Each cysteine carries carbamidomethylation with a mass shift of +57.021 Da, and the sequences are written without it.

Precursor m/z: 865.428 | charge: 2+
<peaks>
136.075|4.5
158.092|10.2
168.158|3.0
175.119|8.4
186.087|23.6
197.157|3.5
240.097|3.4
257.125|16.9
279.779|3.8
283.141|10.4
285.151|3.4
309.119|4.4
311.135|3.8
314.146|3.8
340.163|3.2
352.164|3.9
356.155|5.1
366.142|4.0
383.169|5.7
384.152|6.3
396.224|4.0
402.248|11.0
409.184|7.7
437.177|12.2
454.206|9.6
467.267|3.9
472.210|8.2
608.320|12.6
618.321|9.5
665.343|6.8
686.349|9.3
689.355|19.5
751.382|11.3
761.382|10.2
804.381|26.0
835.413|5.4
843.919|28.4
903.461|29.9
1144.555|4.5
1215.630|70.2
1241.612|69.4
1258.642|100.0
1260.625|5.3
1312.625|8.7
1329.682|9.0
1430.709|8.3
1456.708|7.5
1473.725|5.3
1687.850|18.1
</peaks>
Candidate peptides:
1. NAAGSAPSK[Carbamyl]VDATDNLR (0.90)
Formula: C69H116N24O28
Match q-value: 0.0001
Protein match: Motility hub protein FimV (fimV, Q9HZA6)
Species: Pseudomonas aeruginosa
Measured neutral mass: 1728.841 Da
Order taken from the database: N1-A2, P7-K9, T13-D14, N15-L16
Fragment annotation: 158.09: a2+, 175.12: y1+, 186.09: b2+, 240.10: b3-NH3+, 257.13: b3+, 314.15: b4+, 383.17: b5-H2O+, 384.15: b5-NH3+, 402.25: y3+, 454.21: b6-H2O+, 472.21: b6+, 618.32: y5+, 665.34: y12++, 689.36: y6+, 804.38: y7+, 903.46: y8+, 1144.56: y10-NH3+, 1241.61: y11-NH3+, 1258.64: y11+, 1329.68: y12+, 1456.71: y14-NH3+, 1473.73: y14+

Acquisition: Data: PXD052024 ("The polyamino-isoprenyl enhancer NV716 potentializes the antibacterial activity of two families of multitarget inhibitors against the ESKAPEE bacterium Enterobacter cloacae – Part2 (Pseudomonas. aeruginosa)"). Material from Pseudomonas aeruginosa BWHPSA046 was analysed. Recorded for this sample: strain: PAO1; material: total cell lysate; extract: streptavidin enrichment of desthiobiotin-clicked proteins. Proteolytic enzyme: trypsin. Measurements were performed with Q Exactive Plus as the instrument. Fragment peaks have been charge-reduced to 1+ wherever their charge could be determined.